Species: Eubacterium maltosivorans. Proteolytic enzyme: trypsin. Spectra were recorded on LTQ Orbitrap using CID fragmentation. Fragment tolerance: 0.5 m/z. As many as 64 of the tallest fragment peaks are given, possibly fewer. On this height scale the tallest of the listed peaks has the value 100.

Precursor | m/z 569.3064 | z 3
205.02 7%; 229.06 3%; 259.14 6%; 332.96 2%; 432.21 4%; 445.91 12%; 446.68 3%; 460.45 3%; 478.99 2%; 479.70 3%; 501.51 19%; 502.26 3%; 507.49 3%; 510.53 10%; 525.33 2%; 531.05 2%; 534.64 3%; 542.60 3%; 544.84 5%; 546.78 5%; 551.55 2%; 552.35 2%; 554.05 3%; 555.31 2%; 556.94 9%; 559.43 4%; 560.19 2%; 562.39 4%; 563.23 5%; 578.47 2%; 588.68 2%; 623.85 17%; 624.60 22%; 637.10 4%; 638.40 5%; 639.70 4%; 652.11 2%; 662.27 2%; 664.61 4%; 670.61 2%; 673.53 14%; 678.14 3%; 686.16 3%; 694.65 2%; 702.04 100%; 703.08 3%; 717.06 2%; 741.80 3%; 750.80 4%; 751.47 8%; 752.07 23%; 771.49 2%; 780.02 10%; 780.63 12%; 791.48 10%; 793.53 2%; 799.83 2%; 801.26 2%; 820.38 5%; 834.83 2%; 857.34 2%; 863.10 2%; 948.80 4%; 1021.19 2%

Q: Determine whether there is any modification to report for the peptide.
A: None.

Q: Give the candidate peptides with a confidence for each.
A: FGVGVNLEPMKVPYR
Est. probability: 99%
Competing matches: -

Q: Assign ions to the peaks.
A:
y12 2+	702.04
y13 3+ or y8-H2O 2+	501.51
y10 2+	623.85
y11 2+	673.53
y7 2+	445.91
y14 2+	780.02
y8 2+	510.53
y13 2+	751.47
b2	205.02
y5	662.27
y6	793.53